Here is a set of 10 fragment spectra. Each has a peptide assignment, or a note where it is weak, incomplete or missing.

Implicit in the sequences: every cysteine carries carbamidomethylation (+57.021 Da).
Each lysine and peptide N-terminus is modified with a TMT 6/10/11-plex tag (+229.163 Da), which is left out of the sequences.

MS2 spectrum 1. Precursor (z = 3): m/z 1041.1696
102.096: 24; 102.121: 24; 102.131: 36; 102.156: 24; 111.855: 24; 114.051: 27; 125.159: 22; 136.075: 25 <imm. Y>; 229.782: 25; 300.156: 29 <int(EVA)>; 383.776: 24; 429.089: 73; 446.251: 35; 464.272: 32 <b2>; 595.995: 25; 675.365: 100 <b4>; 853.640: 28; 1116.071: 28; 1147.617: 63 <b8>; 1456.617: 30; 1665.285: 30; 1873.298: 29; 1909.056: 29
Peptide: SFPNPFLDYEVAASATGFASGTAEETGR
Confidence: low, 60%
Not ruled out: other (low, 40%)
Measured neutral mass: 3120.487 Da

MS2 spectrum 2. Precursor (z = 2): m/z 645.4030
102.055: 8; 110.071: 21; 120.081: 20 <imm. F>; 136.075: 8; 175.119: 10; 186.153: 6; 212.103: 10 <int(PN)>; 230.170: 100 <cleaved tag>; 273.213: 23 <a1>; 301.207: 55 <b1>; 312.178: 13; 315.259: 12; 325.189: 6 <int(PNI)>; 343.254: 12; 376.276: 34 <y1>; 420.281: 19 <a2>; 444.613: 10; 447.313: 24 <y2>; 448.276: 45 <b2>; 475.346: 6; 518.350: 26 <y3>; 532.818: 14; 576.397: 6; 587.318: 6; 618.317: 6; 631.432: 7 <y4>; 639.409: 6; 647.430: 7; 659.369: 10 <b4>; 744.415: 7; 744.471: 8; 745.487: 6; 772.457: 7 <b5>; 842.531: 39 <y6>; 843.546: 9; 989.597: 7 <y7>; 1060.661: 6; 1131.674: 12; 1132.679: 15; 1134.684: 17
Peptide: AFPNIAAK
Confidence: very high, 99%
Measured neutral mass: 1288.791 Da

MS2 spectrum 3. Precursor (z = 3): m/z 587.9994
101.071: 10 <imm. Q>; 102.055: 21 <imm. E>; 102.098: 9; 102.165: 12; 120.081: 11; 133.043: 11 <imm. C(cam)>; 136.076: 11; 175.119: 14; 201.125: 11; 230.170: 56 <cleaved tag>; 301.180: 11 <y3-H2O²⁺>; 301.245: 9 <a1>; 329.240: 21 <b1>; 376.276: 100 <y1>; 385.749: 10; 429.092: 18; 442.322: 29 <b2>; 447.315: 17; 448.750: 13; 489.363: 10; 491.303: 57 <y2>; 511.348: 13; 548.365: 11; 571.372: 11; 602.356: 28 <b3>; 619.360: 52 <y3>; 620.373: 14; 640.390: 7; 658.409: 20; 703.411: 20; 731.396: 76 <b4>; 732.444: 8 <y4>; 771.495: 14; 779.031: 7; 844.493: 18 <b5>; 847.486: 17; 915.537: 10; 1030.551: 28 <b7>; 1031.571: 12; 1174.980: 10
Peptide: VLCELADLQDK
Confidence: very high, 99%
Measured neutral mass: 1760.976 Da

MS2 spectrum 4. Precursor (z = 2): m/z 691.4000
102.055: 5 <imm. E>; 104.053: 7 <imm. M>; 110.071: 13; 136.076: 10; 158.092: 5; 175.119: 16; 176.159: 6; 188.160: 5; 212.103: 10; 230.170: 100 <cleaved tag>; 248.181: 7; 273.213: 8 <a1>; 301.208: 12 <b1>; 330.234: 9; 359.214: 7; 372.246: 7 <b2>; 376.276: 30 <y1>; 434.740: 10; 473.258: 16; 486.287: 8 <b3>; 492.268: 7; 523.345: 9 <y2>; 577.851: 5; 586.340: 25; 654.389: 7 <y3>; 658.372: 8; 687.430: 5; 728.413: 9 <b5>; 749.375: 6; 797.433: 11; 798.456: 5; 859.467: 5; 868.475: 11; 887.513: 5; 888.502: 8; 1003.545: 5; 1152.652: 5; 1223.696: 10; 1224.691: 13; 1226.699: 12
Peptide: AANLEMFK
Confidence: very high, 99%
Measured neutral mass: 1380.785 Da

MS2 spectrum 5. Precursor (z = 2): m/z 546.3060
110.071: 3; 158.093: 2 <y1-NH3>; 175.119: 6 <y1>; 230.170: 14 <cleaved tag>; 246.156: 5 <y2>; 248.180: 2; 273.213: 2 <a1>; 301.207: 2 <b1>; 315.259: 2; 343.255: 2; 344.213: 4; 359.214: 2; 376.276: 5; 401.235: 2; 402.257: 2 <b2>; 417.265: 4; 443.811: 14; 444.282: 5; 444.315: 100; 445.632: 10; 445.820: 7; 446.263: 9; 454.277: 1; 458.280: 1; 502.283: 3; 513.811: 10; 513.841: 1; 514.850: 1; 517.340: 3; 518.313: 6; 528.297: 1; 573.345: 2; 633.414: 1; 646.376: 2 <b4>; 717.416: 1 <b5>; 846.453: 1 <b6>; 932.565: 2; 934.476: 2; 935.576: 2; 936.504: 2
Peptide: ATPFAEAR
Confidence: high, 90%
Measured neutral mass: 1090.597 Da

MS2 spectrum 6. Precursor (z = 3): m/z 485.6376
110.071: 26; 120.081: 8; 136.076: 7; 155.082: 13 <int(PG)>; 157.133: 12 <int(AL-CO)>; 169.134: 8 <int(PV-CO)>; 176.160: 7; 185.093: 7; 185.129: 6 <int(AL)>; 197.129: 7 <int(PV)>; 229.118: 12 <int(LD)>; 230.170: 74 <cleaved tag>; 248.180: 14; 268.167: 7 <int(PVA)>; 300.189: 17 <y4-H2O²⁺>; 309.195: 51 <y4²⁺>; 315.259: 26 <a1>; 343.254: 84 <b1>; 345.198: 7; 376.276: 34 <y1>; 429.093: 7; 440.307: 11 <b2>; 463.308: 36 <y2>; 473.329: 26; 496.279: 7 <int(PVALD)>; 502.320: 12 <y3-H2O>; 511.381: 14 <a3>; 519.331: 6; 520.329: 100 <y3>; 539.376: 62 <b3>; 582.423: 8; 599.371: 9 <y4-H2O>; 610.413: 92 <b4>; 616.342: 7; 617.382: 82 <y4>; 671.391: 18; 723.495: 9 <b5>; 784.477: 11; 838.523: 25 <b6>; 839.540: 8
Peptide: LPVALDPGSK
Confidence: very high, 99%
Measured neutral mass: 1453.891 Da

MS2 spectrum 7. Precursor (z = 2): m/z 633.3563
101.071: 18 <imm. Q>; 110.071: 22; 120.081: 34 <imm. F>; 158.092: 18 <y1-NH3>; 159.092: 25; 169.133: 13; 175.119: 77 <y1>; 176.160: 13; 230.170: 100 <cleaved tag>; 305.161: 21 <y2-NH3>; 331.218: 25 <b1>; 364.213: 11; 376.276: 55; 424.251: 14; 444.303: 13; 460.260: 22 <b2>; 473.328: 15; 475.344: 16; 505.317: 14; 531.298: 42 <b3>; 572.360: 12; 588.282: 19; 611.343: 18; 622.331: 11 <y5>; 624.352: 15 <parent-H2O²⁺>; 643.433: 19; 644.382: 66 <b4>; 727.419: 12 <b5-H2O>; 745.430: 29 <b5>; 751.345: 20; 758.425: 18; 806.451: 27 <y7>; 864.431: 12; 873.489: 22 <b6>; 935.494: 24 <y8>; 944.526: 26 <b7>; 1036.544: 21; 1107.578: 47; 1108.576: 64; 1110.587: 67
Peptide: TEALTQAFR
Confidence: very high, 99%
Measured neutral mass: 1264.698 Da

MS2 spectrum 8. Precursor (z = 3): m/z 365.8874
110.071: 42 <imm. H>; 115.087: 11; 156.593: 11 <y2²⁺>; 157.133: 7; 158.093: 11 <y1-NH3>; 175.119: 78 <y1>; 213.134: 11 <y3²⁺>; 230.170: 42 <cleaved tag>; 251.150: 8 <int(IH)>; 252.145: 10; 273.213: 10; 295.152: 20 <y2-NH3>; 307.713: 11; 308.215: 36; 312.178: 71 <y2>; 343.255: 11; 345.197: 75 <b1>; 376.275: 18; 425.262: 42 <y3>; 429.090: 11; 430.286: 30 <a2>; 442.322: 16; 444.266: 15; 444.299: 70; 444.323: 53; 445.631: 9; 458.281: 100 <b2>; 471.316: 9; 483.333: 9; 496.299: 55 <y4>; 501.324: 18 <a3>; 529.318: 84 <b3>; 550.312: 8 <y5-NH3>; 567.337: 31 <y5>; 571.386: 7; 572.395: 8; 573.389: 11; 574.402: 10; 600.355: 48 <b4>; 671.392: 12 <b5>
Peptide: DLAAAIHR
Confidence: very high, 99%
Measured neutral mass: 1094.640 Da

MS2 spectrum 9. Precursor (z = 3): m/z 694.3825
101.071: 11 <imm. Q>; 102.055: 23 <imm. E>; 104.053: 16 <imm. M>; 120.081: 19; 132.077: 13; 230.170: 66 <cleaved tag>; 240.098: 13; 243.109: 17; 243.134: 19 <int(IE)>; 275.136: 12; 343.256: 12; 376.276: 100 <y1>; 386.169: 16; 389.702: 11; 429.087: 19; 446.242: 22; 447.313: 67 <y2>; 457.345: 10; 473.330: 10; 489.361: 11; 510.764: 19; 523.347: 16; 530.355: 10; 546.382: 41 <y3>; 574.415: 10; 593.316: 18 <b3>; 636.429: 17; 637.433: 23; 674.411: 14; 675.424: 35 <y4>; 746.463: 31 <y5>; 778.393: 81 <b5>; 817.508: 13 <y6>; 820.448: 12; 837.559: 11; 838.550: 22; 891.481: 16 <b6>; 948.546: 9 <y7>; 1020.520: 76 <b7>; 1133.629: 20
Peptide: AYEGQIEIMAAEVAK
Confidence: very high, 99%
Measured neutral mass: 2080.126 Da

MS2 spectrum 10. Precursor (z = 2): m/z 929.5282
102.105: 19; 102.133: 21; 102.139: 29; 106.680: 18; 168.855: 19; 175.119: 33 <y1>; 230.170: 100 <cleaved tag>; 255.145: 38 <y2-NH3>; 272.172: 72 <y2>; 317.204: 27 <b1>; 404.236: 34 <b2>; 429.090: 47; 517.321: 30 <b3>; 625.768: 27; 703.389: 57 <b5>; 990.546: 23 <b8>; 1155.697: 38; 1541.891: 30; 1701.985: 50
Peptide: SSLADISSLLQIEPR
Confidence: very high, 99%
Measured neutral mass: 1857.042 Da

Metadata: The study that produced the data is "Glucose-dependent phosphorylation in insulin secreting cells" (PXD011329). Species sampled: Rattus norvegicus. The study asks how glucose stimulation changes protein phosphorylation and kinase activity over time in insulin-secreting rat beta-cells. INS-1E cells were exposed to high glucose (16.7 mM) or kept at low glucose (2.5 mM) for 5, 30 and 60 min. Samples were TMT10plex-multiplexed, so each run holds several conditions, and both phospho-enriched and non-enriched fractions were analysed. Proteolysis: trypsin. Spectrometer: LTQ Orbitrap Elite.